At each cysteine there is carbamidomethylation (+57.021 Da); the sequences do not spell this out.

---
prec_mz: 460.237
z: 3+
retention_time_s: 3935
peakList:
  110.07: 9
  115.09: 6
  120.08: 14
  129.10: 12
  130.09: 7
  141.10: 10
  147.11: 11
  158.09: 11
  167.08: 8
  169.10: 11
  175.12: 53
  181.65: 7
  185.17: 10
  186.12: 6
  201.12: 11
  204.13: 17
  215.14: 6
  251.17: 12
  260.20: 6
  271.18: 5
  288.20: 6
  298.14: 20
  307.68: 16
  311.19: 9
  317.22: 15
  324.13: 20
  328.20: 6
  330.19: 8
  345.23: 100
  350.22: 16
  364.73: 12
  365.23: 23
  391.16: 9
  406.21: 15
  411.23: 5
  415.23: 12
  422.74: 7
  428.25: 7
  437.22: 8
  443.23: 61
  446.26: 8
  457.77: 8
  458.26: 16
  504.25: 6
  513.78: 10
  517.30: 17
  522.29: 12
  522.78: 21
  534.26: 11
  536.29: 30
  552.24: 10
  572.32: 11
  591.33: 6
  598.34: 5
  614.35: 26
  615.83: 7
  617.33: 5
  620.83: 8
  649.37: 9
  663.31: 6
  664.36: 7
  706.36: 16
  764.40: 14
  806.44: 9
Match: FNELLVEQGSSR
Probability: 90%
PTMs: none | Matched intensity: 15% | Bonds covered: 7 of 11 | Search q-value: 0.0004 | Organism: Mycobacterium tuberculosis
Assignments: 175.12 = y1 | 406.21 = y4 | 120.08 = imm. F | 534.26 = y5 | 158.09 = y1-NH3 | 391.16 = b3 | 663.31 = y6 | 504.25 = b4 | 617.33 = b5
Another precursor seems to contribute: VIHADIDPAEIGK, charge 3, m/z 459.92; its peaks: 147.11 = y1 | 204.13 = y2 | 317.22 = y3 | 350.22 = b3 | 446.26 = y4 | 517.30 = y5 | 536.29 = b5 | 614.35 = y6 | 649.37 = b6 | 764.40 = b7

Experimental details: This one is from Mycobacterium tuberculosis H37Rv. The protease here was trypsin. Recorded on Orbitrap Eclipse.